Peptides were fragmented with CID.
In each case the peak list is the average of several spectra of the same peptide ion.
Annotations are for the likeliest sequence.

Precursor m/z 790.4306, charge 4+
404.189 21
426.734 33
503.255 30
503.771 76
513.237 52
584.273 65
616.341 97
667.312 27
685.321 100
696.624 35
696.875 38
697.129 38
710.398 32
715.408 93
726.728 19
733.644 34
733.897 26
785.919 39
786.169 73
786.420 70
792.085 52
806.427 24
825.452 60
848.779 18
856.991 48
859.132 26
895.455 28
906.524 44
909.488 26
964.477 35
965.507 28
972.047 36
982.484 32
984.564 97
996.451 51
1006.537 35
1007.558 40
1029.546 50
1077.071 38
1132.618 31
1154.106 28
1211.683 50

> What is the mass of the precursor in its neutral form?
3157.693 Da. Working: subtract the proton mass 1.00728 from the m/z, then multiply by 4.

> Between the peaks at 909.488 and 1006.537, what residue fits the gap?
Gap: 97.049 | Match: proline (P) | Residue mass: 97.053

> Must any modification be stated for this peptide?
Yes, the peptide is modified: carbamidomethylation on C26.

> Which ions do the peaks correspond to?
{"y3+": 404.189, "y4+": 503.255, "y5+": 616.341, "y6+": 715.408, "y7++": 426.734, "y8+": 909.488, "y9+": 1006.537, "y9++": 503.771, "y15++": 856.991, "y16++": 906.524, "y17++": 972.047, "y18++": 1007.558, "y20++": 1132.618, "y22+++": 825.452, "y23+++": 859.132, "y25++++": 696.624, "b4+": 513.237, "b5+": 584.273, "b6+": 685.321, "b8+": 895.455, "b9+": 982.484, "b19++": 1077.071, "b21++": 1154.106, "b6-H2O+": 667.312, "b9-H2O+": 964.477, "precursor-H2O++++": 785.919, "precursor-NH3++++": 786.169, "y25++++ iso1": 696.875, "y25++++ iso2": 697.129, "precursor-NH3++++ iso1": 786.420}

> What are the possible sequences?
EVFHATPLSYAMVNLRPLLPGHVLVC(+57.02)PK
ID confidence: 0.99